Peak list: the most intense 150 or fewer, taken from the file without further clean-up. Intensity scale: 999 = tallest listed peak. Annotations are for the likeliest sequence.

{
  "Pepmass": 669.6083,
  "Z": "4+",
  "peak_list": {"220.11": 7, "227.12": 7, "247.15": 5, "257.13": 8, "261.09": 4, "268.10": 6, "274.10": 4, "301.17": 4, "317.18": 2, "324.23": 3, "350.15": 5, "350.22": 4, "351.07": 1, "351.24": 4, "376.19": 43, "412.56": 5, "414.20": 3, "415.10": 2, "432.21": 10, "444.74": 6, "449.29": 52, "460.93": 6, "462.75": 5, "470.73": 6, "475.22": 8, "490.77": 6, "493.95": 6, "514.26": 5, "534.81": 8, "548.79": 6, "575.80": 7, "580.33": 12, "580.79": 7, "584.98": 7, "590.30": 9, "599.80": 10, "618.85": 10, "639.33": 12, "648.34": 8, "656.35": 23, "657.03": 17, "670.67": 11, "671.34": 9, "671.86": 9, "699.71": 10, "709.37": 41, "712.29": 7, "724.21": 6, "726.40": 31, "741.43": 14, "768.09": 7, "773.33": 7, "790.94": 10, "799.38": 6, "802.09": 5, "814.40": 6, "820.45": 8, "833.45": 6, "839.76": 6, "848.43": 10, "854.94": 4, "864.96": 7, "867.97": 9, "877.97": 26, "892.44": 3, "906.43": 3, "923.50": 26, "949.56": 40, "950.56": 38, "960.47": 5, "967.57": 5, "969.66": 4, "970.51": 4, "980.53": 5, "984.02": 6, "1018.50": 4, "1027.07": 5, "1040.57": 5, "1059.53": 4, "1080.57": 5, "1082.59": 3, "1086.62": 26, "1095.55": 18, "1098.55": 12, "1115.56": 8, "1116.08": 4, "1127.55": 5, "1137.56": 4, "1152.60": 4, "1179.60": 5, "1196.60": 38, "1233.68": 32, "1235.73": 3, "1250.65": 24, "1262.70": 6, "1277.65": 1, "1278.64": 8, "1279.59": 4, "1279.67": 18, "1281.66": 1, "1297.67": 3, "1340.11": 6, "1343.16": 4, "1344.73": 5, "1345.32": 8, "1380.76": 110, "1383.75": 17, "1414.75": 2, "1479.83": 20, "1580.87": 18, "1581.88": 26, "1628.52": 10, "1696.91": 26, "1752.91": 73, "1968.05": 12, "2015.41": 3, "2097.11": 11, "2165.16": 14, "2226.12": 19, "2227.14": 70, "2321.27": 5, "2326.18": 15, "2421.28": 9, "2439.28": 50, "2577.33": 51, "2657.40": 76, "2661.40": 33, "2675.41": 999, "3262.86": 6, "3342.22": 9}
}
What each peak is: 2675.41 (p) | 1380.76 (y12) | 1752.91 (y16) | 2227.14 (y19) | 449.29 (b4) | 2439.28 (y21) | 376.19 (y4) | 709.37 (b6) | 949.56 (y9) | 950.56 (y9 13C) | 1196.60 (b10) | 1233.68 (y11) | 1581.88 (y14 13C) | 923.50 (b7) | 1086.62 (y10) | 656.35 (y17^3) | 1479.83 (y13) | 1580.87 (y14) | 1095.55 (b9) | 1279.67 (y22-H2O^2) | 2326.18 (y20) | 580.33 (b5) | 639.33 (b11-H2O^2) | 790.94 (y14^2) | 2421.28 (y21-H2O) | 867.97 (y16-H2O^2) | 648.34 (b11^2) | 1278.64 (b11-NH3) | 475.22 (MEK[+86.0368] internal) | 257.13 (y5^2) | 534.81 (y10-H2O^2) | 584.98 (y16^3) | 984.02 (y17^2) | 493.95 (y13^3) | 490.77 (b8^2) | 980.53 (b8) | 350.22 (b3) | 324.23 (PLL internal) | 1277.65 (b11-H2O)
Hits:
- VHLVMEK[+86.0368]GDTVFFHPLLIHGSGR [0.90]
Chemical formula: C123H191N33O32S
Backbone bonds with an ion: 15 of 22
Source protein: Phytanoyl-CoA dioxygenase, peroxisomal (Phyh, O35386)
Order not shown by the fragments: V1-H2, P15-I18, G20-R23

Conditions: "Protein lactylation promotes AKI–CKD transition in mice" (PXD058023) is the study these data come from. Derived from Mus musculus. Recorded for this sample: material: kidney. The proteins had been digested by trypsin. Instrument = timsTOF Pro. These are deconvoluted peaks, so an ion of higher charge, the precursor included, can appear at its 1+ m/z.